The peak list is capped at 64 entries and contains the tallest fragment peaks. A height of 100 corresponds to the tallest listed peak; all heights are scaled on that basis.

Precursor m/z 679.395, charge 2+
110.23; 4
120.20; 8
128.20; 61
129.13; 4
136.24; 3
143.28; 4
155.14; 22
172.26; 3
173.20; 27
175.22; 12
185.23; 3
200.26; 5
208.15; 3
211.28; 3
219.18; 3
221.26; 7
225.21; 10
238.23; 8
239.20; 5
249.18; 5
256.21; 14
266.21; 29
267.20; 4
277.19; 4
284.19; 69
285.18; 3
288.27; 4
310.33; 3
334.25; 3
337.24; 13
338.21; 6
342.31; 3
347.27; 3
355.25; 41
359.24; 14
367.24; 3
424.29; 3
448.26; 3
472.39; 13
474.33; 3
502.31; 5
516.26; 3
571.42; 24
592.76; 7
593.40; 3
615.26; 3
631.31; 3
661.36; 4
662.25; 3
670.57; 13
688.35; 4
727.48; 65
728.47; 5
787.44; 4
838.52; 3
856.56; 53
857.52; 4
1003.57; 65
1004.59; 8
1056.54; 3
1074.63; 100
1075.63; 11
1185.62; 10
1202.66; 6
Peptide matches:
* [+42.0106]-LQAFEGVVIAIR, 70%
Observed mass: 1356.775 Da
Peak annotations:
110.23; 4 (?)
120.20; 8 (imm F)
128.20; 61 (a1)
129.13; 4 (?)
136.24; 3 (?)
143.28; 4 (?)
155.14; 22 (?)
172.26; 3 (?)
173.20; 27 (?)
175.22; 12 (y1)
185.23; 3 (?)
200.26; 5 (?)
208.15; 3 (?)
211.28; 3 (?)
219.18; 3 (?)
221.26; 7 (?)
225.21; 10 (?)
238.23; 8 (?)
239.20; 5 (?)
249.18; 5 (?)
256.21; 14 (a2)
266.21; 29 (b2-18)
267.20; 4 (?)
277.19; 4 (?)
284.19; 69 (b2)
285.18; 3 (?)
288.27; 4 (y2)
310.33; 3 (?)
334.25; 3 (?)
337.24; 13 (b3-18)
338.21; 6 (?)
342.31; 3 (y3-17)
347.27; 3 (?)
355.25; 41 (b3)
359.24; 14 (y3)
367.24; 3 (?)
424.29; 3 (?)
448.26; 3 (?)
472.39; 13 (y4)
474.33; 3 (a4)
502.31; 5 (b4)
516.26; 3 (?)
571.42; 24 (y5)
592.76; 7 (?)
593.40; 3 (?)
615.26; 3 (?)
631.31; 3 (b5)
661.36; 4 (?)
662.25; 3 (?)
670.57; 13 (?)
688.35; 4 (b6)
727.48; 65 (y7)
728.47; 5 (y7 13C)
787.44; 4 (b7)
838.52; 3 (y8-18)
856.56; 53 (y8)
857.52; 4 (y8 13C)
1003.57; 65 (y9)
1004.59; 8 (y9 13C)
1056.54; 3 (?)
1074.63; 100 (y10)
1075.63; 11 (y10 13C)
1185.62; 10 (y11-17)
1202.66; 6 (y11)

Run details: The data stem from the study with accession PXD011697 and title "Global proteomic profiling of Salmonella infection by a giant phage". The sample comes from Salmonella phage SPN3US. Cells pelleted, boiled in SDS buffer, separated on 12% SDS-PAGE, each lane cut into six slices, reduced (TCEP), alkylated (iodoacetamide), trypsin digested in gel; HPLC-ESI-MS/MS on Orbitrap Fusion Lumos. Sample conditions: material: cells; medium: M9CA medium with glucose. Proteins were digested with trypsin. The instrument used was Orbitrap Fusion Lumos. Expect fragment mass errors of up to 0.5 m/z.